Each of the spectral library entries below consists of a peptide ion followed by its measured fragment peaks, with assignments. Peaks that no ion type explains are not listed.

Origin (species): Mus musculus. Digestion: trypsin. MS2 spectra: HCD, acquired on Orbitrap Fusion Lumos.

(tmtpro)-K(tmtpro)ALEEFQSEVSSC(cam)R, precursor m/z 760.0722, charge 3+
x=175.119 y=10000 [y1]
x=305.214 y=6447 [whole tag]
x=404.781 y=5148 [b2++]
x=461.321 y=4841 [b3++]
x=525.844 y=6069 [b4++]
x=590.367 y=5374 [b5++]
x=608.284 y=5409 [y5]
x=727.934 y=5187 [b7++]
x=824.358 y=6877 [y7]
x=835.967 y=7089 [b9++]
x=1099.486 y=8807 [y9]
x=1228.529 y=4728 [y10]
x=1357.572 y=4594 [y11]
Probability correct: 99%

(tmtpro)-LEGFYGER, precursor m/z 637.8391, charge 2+
x=102.055 y=1603 [E immonium]
x=120.081 y=2583 [F immonium]
x=136.076 y=4230 [Y immonium]
x=158.092 y=2204 [y1-NH3]
x=175.119 y=10000 [y1]
x=305.215 y=4365 [whole tag]
x=344.157 y=1685 [y3-NH3]
x=418.298 y=3082 [b1]
x=547.347 y=2528 [b2]
x=604.360 y=1852 [b3]
x=723.434 y=2561 [a4]
x=728.339 y=5459 [y6]
x=751.435 y=4005 [b4]
x=857.381 y=1721 [y7]
x=914.499 y=1277 [b5]
x=971.517 y=1341 [b6]
Probability correct: 99%